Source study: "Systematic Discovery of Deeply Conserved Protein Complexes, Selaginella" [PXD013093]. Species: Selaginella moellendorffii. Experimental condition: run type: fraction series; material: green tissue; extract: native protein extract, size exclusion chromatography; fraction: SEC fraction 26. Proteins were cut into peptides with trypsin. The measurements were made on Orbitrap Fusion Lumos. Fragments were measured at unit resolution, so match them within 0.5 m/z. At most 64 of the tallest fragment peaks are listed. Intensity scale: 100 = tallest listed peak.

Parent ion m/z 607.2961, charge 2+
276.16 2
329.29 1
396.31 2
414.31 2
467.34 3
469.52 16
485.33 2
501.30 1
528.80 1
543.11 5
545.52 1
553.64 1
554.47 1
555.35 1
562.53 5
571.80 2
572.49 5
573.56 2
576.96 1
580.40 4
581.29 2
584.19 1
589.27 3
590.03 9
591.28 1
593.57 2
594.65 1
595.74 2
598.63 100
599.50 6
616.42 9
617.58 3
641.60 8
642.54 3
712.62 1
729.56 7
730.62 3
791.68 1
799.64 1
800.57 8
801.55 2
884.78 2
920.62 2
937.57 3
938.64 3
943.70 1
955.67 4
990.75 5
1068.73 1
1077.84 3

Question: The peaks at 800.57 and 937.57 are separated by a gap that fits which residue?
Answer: Gap 137.00: histidine (H), residue mass 137.06.

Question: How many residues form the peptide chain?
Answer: Residue count: 10.

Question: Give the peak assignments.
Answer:
  616.42 y5
  729.56 y6 +L
  800.57 y7 +A
  937.57 y8 +H
  469.52 y8^2
  543.11 y9^2 +F
  414.31 b3 +EFH
  938.64 b8
  396.31 b3-H2O
  467.34 b4-H2O
  580.40 b5-H2O
  598.63 precursor-H2O^2
  581.29 b5-H2O+i
  617.58 y5+i
  730.62 y6+i
  801.55 y7+i

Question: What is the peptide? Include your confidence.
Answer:
1. EFHALPNEEK [0.99]

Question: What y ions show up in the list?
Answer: y5, y6, y7, y8 and y9.

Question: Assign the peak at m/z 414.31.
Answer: m/z 414.31 is identified as b3, representing the first 3 residues (EFH), charge 1+.

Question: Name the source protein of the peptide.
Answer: 2-oxoacid-dependent dioxygenase (SELMODRAFT_453224, D8R3W5), residues 145 to 154 (other genes whose proteins hold it: 8).